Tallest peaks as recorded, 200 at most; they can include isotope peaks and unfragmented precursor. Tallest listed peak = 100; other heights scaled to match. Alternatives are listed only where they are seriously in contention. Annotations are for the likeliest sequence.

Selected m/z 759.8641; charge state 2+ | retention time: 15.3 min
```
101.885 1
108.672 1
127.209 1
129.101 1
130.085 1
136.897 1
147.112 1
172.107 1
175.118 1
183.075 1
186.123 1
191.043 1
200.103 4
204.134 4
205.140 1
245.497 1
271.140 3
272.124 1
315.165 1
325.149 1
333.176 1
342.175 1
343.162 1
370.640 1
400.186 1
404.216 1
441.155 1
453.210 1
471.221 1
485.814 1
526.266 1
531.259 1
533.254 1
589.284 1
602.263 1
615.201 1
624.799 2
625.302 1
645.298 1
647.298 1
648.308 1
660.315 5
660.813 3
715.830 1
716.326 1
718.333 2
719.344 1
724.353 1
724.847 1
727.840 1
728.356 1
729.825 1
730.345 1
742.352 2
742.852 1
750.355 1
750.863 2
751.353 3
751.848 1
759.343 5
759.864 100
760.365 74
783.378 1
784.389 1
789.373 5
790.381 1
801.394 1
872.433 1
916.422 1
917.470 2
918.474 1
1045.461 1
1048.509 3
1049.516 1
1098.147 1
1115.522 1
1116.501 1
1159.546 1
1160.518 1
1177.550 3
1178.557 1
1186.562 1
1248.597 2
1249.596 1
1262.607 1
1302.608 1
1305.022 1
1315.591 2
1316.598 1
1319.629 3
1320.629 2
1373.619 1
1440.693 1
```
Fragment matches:
129.101	y1-18
130.085	y1-17
147.112	y1
172.107	a2
183.075	b2-17
186.123	y2-18
200.103	b2
204.134	y2
205.140	y2 13C
271.140	b3
272.124	internal-AAE
315.165	y3-18
325.149	b4-17
333.176	y3
342.175	b4
400.186	internal-QAAE
404.216	y4
453.210	b5-18
471.221	b5
533.254	y5
589.284	y11^2
602.263	b6
624.799	y12^2
625.302	y12^2 13C
647.298	y6
660.315	y13^2
660.813	y13^2 13C
715.830	y14-17^2
716.326	y14-17^2 13C
718.333	y7
724.353	y14^2
730.345	b7
750.863	precursor-18^2
751.353	precursor-17^2
751.848	precursor-17^2 13C
759.864	precursor^2
760.365	precursor^2 13C
783.378	b8-18
784.389	b8-18 13C
789.373	y8
790.381	y8 13C
801.394	b8
872.433	b9
917.470	y9
918.474	y9 13C
1048.509	y10
1049.516	y10 13C
1115.522	b11
1159.546	y11-18
1160.518	y11-17
1177.550	y11
1178.557	y11 13C
1186.562	b12
1248.597	y12
1249.596	y12 13C
1302.608	y13-17
1315.591	b13
1316.598	b13 13C
1319.629	y13
1320.629	y13 13C
Best match: AQAAEMKAANEAEGK, confident
PTMs: none
Elemental formula: C61H103N19O24S
Theoretical neutral mass: 1517.7144 Da
Mass error: -0.5 ppm
Intensity explained: 93%
Bonds covered: 14 of 14
Neutral mass: 1517.714 Da
Residues whose order the peaks leave open: none

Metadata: Sample details: run type: standard. Frag. method: HCD. Sample: chemically synthesised peptides.